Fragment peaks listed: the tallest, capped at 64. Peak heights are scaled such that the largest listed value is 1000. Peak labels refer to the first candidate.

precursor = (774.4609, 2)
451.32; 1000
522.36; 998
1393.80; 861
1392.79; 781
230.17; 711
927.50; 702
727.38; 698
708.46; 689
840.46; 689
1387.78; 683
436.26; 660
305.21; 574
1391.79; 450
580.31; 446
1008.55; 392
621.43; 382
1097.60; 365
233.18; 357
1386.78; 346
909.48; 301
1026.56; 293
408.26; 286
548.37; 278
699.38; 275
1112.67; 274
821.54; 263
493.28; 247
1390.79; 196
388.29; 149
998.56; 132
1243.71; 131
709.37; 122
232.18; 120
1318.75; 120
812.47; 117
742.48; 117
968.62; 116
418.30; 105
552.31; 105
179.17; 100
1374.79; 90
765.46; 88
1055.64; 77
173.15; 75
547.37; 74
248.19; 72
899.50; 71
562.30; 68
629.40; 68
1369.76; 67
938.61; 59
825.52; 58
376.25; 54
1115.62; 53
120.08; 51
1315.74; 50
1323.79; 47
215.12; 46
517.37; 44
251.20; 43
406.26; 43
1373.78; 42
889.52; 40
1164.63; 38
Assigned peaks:
  451.32 y1
  522.36 y2
  927.50 b6
  727.38 b4
  708.46 y4
  840.46 b5
  436.26 b1
  305.21 intact tag
  580.31 b3
  1008.55 b7-H2O
  621.43 y3
  1097.60 b8
  909.48 b6-H2O
  1026.56 b7
  408.26 a1
  699.38 a4
  1112.67 y8
  821.54 y5
  493.28 b2
  998.56 a7
  709.37 b4-H2O
  812.47 a5
  968.62 y6
  552.31 a3
  765.46 precursor-H2O(2+)
  1055.64 y7
  899.50 a6
  562.30 b3-H2O
  120.08 F immonium
Rank 1: [+304.2071]-MGSFLSVAK[+304.2071]
Confidence: confident, 99%
Elemental formula: C58[13C]14H120N12[15N]4O18S; Mass error: +2.2 ppm; Intensity explained: 61%; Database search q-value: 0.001; Specificity: one end was not made by the enzyme; Order not shown by the fragments: none

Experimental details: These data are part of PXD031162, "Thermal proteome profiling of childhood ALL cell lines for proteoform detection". Organism(s): Homo sapiens. Recorded for this sample: material: cells; health: childhood B cell precursor acute lymphoblastic leukemia; extract: soluble protein after heat treatment; fraction: 56. The enzyme used for digestion was trypsin. Acquisition details: instrument Q Exactive HF, fragmentation HCD.